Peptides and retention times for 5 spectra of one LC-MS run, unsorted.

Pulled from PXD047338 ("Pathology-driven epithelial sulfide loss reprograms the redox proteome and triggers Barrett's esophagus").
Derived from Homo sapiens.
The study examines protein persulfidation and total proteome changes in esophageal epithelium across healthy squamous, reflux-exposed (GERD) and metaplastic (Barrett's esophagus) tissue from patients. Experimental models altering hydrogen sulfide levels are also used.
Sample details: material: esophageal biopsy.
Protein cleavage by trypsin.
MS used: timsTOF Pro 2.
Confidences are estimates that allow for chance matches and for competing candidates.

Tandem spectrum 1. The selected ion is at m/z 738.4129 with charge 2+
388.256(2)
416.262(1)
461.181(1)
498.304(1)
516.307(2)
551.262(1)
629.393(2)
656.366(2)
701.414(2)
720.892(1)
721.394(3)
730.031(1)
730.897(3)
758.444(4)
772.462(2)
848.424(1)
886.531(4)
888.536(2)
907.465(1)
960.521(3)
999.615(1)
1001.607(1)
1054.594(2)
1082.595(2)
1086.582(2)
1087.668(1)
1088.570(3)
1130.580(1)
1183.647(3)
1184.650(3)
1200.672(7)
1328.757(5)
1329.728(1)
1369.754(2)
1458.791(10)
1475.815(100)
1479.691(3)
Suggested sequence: FQNSLKELQLQK
Probability correct: 0.99
Annotation:
388.256 → y3
498.304 → y4-H2O
516.307 → y4
629.393 → y5
656.366 → b11-H2O²⁺
758.444 → y6
886.531 → y7
960.521 → b8
999.615 → y8
1088.570 → b9
1183.647 → b10-H2O
1184.650 → b10-NH3
1200.672 → y10
1328.757 → y11
1329.728 → b11
1475.815 → precursor
Retention time: 55.7 min

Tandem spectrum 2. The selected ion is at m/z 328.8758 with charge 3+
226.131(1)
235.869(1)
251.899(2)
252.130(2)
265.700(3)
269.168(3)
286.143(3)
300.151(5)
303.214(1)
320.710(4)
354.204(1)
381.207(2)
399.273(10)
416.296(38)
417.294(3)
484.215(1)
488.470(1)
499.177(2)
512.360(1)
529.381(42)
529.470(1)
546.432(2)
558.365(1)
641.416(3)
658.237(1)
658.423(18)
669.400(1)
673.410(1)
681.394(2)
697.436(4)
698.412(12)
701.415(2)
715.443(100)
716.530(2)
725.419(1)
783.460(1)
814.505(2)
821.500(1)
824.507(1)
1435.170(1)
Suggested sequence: GLVGEIIKR
Probability correct: 0.99
Annotation:
303.214 → y2
320.710 → y5-H2O²⁺
399.273 → y3-NH3
416.296 → y3
529.381 → y4
658.423 → y5
697.436 → y6-H2O
698.412 → y6-NH3
715.443 → y6
814.505 → y7
Retention time: 50.5 min

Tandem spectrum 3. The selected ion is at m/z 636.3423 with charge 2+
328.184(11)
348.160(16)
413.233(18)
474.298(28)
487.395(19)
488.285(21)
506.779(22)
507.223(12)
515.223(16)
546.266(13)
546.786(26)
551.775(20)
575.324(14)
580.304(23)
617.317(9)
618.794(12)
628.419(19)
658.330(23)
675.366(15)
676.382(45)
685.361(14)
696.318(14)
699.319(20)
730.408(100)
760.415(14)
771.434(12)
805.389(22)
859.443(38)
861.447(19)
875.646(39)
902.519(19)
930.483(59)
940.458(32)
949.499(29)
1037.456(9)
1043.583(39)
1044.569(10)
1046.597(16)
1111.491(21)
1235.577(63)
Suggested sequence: EVLAELEALER
Probability correct: 0.99
Annotation:
413.233 → b4
488.285 → y4
617.317 → y5
730.408 → y6
859.443 → y7
930.483 → y8
1043.583 → y9
Retention time: 91.9 min

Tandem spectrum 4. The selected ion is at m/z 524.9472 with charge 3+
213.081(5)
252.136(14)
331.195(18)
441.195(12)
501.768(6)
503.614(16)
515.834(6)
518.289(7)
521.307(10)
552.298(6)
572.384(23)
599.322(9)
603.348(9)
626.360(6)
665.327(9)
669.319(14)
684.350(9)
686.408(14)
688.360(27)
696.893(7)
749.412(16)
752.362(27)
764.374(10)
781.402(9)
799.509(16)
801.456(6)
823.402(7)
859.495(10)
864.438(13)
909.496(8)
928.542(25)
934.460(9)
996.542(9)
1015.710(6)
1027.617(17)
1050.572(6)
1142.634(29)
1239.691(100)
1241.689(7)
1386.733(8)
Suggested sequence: VSM[+15.9949]PDVELNLKSPK
Probability correct: 0.99
Annotation:
331.195 → y3
441.195 → int. PDVE
503.614 → precursor-CH4SO³⁺
572.384 → y5
665.327 → b12²⁺
686.408 → y6
799.509 → y7
928.542 → y8
1027.617 → y9
1142.634 → y10
1239.691 → y11
1386.733 → y12
Retention time: 55.5 min

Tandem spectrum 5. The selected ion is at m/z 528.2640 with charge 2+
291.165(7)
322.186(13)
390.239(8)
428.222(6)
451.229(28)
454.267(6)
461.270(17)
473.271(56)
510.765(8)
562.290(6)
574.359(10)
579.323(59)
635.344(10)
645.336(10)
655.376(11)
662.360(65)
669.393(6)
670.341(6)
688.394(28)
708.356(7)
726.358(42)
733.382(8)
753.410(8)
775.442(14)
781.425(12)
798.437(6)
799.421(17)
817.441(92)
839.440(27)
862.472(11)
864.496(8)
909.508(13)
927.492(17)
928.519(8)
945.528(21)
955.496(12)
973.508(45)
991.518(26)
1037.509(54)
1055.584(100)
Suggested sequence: ESIM[+15.9949]KEFR
Probability correct: 0.99
Annotation:
322.186 → y2
451.229 → y3
579.323 → y4
662.360 → y5-CH4SO
670.341 → b6-CH4SO
726.358 → y5
775.442 → y6-CH4SO
839.440 → y6
862.472 → y7-CH4SO
Retention time: 21.9 min